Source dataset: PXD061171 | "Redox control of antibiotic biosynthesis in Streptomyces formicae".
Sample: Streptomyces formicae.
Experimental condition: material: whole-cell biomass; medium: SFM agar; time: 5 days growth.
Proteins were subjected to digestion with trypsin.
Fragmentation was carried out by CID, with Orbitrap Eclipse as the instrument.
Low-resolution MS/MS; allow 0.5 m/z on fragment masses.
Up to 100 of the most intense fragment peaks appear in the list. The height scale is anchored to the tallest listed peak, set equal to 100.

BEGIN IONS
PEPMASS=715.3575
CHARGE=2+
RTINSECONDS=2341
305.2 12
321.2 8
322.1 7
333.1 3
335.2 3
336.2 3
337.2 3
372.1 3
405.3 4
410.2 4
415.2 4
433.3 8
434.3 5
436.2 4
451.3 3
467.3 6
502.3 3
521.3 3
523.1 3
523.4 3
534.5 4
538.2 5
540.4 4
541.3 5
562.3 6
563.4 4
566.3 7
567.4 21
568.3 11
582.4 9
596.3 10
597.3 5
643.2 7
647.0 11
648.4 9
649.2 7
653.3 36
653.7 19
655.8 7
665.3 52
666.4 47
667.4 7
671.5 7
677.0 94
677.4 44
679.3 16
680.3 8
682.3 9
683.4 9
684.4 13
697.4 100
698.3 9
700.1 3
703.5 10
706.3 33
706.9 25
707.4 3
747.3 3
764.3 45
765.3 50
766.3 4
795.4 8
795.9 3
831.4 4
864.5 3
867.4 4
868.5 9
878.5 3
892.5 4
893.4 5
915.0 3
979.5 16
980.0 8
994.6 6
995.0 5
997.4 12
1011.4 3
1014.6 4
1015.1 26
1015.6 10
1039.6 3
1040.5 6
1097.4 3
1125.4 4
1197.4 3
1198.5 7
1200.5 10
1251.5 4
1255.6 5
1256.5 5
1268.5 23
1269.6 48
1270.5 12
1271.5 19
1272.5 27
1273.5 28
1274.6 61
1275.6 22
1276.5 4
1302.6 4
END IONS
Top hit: [+304.2071]-QEQGHQDQR
Certainty: 0.35
Close rivals: [+304.2071]-QESDQFGTGR isolated at M+1 (prob. 0.30)
The evidence is split between these peptides.
Observed mass: 1428.700 Da
Labelled peaks (top candidate):
- a1, 405.3
- b1, 433.3
- b2, 562.3
- y5, 683.4
- parent-H2O++, 706.3
- b4, 747.3
- b5-NH3, 867.4
- y7, 868.5
- y8-H2O, 979.5
- b6-H2O, 994.6
- y8, 997.4
- b8, 1255.6